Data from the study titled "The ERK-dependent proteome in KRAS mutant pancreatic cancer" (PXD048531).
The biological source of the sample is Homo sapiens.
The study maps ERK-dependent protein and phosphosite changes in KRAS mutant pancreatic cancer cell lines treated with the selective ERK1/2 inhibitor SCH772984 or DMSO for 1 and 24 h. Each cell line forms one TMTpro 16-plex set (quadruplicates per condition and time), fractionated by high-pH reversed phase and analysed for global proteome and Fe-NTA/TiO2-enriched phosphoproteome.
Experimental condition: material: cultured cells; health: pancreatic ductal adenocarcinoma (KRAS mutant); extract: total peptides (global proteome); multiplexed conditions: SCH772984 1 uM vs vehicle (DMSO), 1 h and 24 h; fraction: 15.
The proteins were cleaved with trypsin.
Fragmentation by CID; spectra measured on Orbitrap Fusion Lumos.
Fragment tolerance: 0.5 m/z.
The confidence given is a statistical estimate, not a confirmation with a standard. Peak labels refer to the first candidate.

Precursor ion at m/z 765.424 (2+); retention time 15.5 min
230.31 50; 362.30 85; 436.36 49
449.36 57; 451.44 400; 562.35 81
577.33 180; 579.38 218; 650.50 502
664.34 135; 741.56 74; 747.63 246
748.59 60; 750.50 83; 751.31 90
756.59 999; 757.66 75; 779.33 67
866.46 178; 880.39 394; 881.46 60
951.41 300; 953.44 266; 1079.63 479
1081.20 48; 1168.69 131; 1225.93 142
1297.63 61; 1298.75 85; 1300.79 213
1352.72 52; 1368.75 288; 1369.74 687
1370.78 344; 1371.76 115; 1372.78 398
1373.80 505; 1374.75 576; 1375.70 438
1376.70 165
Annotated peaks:
* 451.44 = y1
* 579.38 = y2
* 650.50 = y3
* 779.33 = y4
* 866.46 = y5
* 953.44 = y6
* 1168.69 = y8
* 362.30 = b1
* 449.36 = b2
* 577.33 = b3
* 664.34 = b4
* 751.31 = b5
* 880.39 = b6
* 951.41 = b7
* 1079.63 = b8
* 562.35 = y2-NH3
* 756.59 = p-H2O 2+
* 881.46 = b6 isotope
Sequences that fit:
1. [TMTpro]-GSQSSEAQK[TMTpro] | almost certain
Formula: C51[13C]14H110N14[15N]4O23; Monoisotopic mass: 1528.8342 Da; Matched intensity: 49%; Bonds covered: 8 of 8; Organism: Homo sapiens; Order not fixed by the main ion series: none